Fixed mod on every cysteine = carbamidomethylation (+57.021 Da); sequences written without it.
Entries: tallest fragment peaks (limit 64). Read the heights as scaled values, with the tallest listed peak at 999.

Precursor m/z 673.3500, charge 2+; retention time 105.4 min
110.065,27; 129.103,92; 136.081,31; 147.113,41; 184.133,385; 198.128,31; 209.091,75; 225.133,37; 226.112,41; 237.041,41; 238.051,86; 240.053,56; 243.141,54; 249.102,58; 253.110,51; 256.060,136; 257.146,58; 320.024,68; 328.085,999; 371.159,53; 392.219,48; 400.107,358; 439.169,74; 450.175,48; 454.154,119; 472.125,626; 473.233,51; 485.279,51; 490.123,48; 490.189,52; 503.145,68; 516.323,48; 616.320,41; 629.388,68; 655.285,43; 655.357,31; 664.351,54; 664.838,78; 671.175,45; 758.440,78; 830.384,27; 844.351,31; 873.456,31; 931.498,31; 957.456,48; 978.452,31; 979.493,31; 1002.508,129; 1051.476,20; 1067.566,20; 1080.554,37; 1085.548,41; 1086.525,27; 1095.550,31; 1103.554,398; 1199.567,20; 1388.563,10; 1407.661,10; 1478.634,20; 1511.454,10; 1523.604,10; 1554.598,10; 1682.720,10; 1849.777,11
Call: NKTEDELQQLK
P(correct): 0.99
Other possibilities: none close
PTMs: none; Calculated mass: 1344.6885 Da; Share of listed intensity explained: 24%
Fragment annotation: {"129.103": "y1-H2O", "147.113": "y1", "225.133": "b2-H2O", "243.141": "b2", "473.233": "b4", "516.323": "y4", "616.320": "y10^2", "629.388": "y5", "664.351": "prec-H2O^2", "664.838": "prec-NH3^2", "758.440": "y6", "830.384": "b7", "873.456": "y7", "1002.508": "y8", "1085.548": "y9-H2O", "1086.525": "b9", "1103.554": "y9", "1199.567": "b10"}

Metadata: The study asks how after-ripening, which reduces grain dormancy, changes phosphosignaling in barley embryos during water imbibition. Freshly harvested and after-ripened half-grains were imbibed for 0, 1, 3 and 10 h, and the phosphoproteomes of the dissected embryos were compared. Sample conditions: organism: Hordeum vulgare; strain: Golden Promise; material: embryo; extract: phosphopeptide enrichment (HAMMOC, titania). The proteins were cleaved with trypsin. What were the spectra measured on? TripleTOF 5600.